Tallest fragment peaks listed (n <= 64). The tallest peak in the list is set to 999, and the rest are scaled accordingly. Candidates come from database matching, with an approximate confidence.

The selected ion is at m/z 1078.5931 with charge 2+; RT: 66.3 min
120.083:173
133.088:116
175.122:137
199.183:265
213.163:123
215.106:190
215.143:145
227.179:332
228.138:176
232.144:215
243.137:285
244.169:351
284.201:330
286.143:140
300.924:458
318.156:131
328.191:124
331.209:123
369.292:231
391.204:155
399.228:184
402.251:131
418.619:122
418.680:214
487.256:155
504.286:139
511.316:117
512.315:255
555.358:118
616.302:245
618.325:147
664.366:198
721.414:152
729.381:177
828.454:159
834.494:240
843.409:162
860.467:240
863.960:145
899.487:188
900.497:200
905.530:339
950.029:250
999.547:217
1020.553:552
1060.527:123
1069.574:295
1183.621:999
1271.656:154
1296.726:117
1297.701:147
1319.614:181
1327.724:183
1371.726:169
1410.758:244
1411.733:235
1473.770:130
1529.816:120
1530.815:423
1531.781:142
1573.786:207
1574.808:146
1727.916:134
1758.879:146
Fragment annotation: 175.122 = y1 +R | 232.144 = y2 +G | 331.209 = y3 +V | 402.251 = y4 +A | 721.414 = y7 +TAF | 834.494 = y8 +L | 905.530 = y9 +A | 1020.553 = y10 +N(deam) | 1183.621 = y11 +Y | 1296.726 = y12 +I | 1410.758 = y13 +N | 243.137 = b2 +IE | 860.467 = b8 | 863.960 = y16-NH3²⁺ | 215.143 = a2 | 1069.574 = precursor-H2O²⁺ | 228.138 = int. IGG | 391.204 = int. LYN | 504.286 = int. LYNI | 120.083 = imm F
Best hit: IEIGGLYNIYN(deam)ALTAFAVGR
How sure: secure, 99%
Monoisotopic mass: 2155.1314 Da
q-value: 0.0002
Neutral mass: 2155.172 Da
Residues the ladder does not order: I1-E2, I3-Y7, T14-F16

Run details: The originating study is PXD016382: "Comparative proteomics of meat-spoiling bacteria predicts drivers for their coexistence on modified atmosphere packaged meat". Recorded for this sample: material: bacterial cells; medium: meat simulation medium; time: exponential growth phase. Digestion of the proteins employed trypsin. Instrument: Q Exactive HF-X; fragmentation: HCD.